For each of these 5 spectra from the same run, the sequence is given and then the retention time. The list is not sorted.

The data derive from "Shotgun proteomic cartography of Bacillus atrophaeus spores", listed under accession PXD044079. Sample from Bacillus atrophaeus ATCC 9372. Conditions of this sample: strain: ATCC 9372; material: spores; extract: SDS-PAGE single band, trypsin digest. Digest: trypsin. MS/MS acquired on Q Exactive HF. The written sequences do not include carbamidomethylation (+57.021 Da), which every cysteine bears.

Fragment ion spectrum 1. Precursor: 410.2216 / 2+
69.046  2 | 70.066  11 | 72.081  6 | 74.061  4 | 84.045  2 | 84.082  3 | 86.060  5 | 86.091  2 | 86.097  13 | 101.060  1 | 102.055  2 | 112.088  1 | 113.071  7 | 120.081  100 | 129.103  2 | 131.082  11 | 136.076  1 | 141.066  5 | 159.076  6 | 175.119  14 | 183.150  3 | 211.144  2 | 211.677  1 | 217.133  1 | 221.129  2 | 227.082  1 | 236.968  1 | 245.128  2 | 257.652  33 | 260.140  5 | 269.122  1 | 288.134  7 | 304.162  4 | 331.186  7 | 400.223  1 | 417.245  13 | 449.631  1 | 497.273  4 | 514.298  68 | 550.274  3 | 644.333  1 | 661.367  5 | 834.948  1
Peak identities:
  175.119 y1
  304.162 y2
  417.245 y3
  514.298 y4
  257.652 y4²⁺
  661.367 y5
  331.186 y5²⁺
  159.076 b2
  497.273 y4-NH3
  644.333 y5-NH3
  141.066 b2-H2O
  288.134 b3-H2O
  131.082 a2
  183.150 internal PL-CO
  211.144 internal PL
  217.133 internal FP-CO
  245.128 internal FP
  70.066 P immonium
  74.061 T immonium
  84.045 E-H2O immonium
  86.097 L/I immonium
  102.055 E immonium
  112.088 R-NH3 immonium
  120.081 F immonium
Proposed peptide: GTFPLER
Conf.: 0.99
RT (min): 57.2

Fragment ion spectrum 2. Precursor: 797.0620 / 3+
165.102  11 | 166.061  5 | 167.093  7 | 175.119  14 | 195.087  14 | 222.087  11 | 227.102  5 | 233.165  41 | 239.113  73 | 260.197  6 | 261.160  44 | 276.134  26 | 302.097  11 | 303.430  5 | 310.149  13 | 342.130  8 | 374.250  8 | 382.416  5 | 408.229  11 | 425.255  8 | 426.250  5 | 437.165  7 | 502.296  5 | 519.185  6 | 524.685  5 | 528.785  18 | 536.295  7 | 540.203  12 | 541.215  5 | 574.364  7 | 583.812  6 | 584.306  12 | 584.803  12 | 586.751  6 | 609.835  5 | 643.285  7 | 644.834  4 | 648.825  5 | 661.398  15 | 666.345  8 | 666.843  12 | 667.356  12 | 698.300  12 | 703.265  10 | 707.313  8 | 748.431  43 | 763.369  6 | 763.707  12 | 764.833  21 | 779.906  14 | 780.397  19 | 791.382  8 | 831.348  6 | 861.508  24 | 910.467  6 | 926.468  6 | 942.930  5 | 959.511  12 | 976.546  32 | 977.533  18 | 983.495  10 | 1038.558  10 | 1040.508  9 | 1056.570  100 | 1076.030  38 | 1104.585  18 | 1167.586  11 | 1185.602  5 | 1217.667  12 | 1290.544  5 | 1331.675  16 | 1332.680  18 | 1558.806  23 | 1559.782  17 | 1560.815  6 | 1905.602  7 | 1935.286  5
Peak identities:
  175.119 y1
  374.250 y3
  574.364 y5
  661.398 y6
  748.431 y7
  861.508 y8
  976.546 y9
  1104.585 y10
  1217.667 y11
  1558.806 y14
  779.906 y14²⁺
  1040.508 y18²⁺
  1076.030 y19²⁺
  763.369 y20³⁺
  239.113 b2
  310.149 b3
  540.203 b5
  703.265 b6
  831.348 b7
  586.751 b10²⁺
  643.285 b11²⁺
  707.313 b12²⁺
  764.833 b13²⁺
  959.511 y9-NH3
  698.300 b12-H2O²⁺
  791.382 p-NH3³⁺
  227.102 internal PE
  302.097 internal ADD
  342.130 internal PED
  763.707 y20³⁺ 13C
Proposed peptide: THADDYKPEDLQDISSSIAKR
Conf.: 0.99
RT (min): 67.4

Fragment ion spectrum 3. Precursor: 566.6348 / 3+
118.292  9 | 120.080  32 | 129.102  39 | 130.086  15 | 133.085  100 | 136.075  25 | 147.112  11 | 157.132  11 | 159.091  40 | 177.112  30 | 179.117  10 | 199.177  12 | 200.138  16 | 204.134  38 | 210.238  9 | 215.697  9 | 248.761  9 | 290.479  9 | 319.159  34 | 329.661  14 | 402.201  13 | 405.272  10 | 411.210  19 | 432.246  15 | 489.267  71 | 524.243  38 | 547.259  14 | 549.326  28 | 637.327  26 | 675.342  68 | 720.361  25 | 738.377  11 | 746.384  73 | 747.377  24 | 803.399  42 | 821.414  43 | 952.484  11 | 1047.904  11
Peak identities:
  147.112 y1
  204.134 y2
  319.159 y3
  432.246 y4
  489.267 y5
  675.342 y6
  746.384 y7
  524.243 b5
  637.327 b6
  738.377 b7
  129.102 y1-H2O
  130.086 y1-NH3
  329.661 y6-NH3²⁺
  720.361 b7-H2O
  821.414 b8-H2O
  411.210 b8-H2O²⁺
  159.091 W immonium
Proposed peptide: SEHGLLTTIAWGIDGK
Conf.: 0.99
RT (min): 103.4

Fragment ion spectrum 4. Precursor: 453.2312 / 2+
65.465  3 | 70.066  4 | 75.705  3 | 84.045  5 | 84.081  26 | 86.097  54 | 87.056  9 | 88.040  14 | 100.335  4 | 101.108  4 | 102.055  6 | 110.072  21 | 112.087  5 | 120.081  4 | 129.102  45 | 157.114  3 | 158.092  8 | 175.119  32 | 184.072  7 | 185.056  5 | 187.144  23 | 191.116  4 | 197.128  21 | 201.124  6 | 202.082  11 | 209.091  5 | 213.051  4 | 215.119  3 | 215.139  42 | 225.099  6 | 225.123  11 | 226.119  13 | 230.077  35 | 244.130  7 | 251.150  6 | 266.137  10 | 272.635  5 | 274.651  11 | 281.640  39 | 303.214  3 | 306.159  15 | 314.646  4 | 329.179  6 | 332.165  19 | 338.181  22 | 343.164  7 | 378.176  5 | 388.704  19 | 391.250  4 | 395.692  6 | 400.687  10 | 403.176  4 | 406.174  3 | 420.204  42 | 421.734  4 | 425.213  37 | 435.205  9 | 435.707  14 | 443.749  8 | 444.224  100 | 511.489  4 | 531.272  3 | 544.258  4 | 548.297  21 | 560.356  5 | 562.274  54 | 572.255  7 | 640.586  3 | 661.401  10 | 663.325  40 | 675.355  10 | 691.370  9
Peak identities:
  175.119 y1
  306.159 y2
  420.204 y3
  548.297 y4
  274.651 y4²⁺
  663.325 y5
  332.165 y5²⁺
  388.704 y6²⁺
  158.092 y1-NH3
  403.176 y3-NH3
  531.272 y4-NH3
  266.137 y4-NH3²⁺
  225.123 b2-H2O
  102.055 a1
  215.139 a2
  444.224 p-H2O²⁺
  244.130 internal DK
  84.045 E-H2O immonium
  84.081 K-NH3 immonium
  86.097 L/I immonium
  87.056 N immonium
  88.040 D immonium
  101.108 K immonium
  112.087 R-NH3 immonium
Proposed peptide: ELDKNMR
Conf.: 0.99
Apparently also in the isolation window: NDIHSYR (2+, m/z 452.72): b2 230.077, y2 338.181, b3 343.164, y3 425.213, y4 562.274, y5 675.355
RT (min): 15.6

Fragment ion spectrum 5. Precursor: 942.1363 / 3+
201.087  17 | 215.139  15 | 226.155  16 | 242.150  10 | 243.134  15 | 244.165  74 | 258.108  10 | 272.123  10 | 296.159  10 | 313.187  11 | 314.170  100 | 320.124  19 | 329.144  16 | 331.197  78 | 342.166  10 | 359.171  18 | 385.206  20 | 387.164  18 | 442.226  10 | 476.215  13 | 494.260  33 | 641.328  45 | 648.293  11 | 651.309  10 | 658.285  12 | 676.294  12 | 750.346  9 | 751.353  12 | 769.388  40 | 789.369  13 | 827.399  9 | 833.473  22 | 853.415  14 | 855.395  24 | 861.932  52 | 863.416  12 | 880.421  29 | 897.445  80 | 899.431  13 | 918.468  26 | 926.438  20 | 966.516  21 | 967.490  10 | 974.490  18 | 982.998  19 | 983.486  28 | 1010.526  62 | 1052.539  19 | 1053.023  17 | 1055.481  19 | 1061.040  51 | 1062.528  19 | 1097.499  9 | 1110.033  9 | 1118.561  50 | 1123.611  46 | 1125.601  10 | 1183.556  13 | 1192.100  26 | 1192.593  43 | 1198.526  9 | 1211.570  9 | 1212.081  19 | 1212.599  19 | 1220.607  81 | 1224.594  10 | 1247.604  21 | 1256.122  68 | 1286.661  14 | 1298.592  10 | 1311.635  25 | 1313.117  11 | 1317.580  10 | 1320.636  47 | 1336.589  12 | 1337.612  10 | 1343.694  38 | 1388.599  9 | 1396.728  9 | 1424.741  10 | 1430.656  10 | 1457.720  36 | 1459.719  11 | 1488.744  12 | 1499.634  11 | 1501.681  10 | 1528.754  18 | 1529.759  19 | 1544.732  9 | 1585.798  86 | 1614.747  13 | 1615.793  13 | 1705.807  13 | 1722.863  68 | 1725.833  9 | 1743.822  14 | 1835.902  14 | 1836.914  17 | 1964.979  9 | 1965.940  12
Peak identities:
  244.165 y2
  331.197 y3
  494.260 y4
  641.328 y5
  769.388 y6
  897.445 y7
  1010.526 y8
  1123.611 y9
  1286.661 y10
  1343.694 y11
  1585.798 y14
  1722.863 y15
  861.932 y15²⁺
  918.468 y16²⁺
  1964.979 y17
  982.998 y17²⁺
  1061.040 y19²⁺
  1118.561 y20²⁺
  1192.100 y21²⁺
  1220.607 y22²⁺
  1256.122 y23²⁺
  1320.636 y24²⁺
  314.170 b3
  385.206 b4
  442.226 b5
  1247.604 b23²⁺
  226.155 y2-H2O
  313.187 y3-H2O
  880.421 y7-NH3
  853.415 y15-NH3²⁺
  974.490 y17-NH3²⁺
  1052.539 y19-NH3²⁺
  1110.033 y20-NH3²⁺
  1212.081 y22-NH3²⁺
  1311.635 y24-H2O²⁺
  296.159 b3-H2O
  899.431 b18-NH3²⁺
  201.087 internal EA
  215.139 internal IE-CO
  242.150 internal IQ
  243.134 internal IE
  258.108 internal EAG
  272.123 internal DGV
  320.124 internal GFD
  1192.593 y21²⁺ 13C
Proposed peptide: AIEAGFDGVEIHGANGYLIQQFYSPK
Conf.: 0.99
RT (min): 110.0